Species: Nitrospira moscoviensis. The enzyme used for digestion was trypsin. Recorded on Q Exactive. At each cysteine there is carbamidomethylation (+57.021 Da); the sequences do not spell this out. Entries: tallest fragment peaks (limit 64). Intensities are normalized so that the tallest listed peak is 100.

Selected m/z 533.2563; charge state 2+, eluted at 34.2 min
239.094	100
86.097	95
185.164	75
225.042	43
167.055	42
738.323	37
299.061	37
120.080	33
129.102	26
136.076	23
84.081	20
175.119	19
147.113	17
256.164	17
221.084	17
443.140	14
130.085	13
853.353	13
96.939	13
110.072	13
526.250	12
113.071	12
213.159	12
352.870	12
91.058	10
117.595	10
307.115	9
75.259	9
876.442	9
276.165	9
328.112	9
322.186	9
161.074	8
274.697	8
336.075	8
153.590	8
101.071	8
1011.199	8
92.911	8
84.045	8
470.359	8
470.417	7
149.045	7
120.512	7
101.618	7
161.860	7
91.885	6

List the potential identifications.
* VIDPDDYTK | 99%

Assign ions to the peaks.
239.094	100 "?"
86.097	95 "L/I immonium"
185.164	75 "a2"
225.042	43 "?"
167.055	42 "?"
738.323	37 "y6"
299.061	37 "?"
120.080	33 "?"
129.102	26 "y1-H2O"
136.076	23 "Y immonium"
84.081	20 "K-NH3 immonium"
175.119	19 "?"
147.113	17 "y1"
256.164	17 "?"
221.084	17 "?"
443.140	14 "int. DPDD"
130.085	13 "y1-NH3"
853.353	13 "y7"
96.939	13 "?"
110.072	13 "?"
526.250	12 "y4"
113.071	12 "?"
213.159	12 "b2"
352.870	12 "?"
91.058	10 "?"
117.595	10 "?"
307.115	9 "?"
75.259	9 "?"
876.442	9 "?"
276.165	9 "?"
328.112	9 "int. DPD"
322.186	9 "?"
161.074	8 "?"
274.697	8 "?"
336.075	8 "?"
153.590	8 "?"
101.071	8 "?"
1011.199	8 "?"
92.911	8 "?"
84.045	8 "?"
470.359	8 "?"
470.417	7 "?"
149.045	7 "?"
120.512	7 "?"
101.618	7 "?"
161.860	7 "?"
91.885	6 "?"

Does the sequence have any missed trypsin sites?
Count: 0.

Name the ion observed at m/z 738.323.
The ion at m/z 738.323 is y6, corresponding to the last 6 residues (PDDYTK), charge 1+.

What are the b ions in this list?
b2.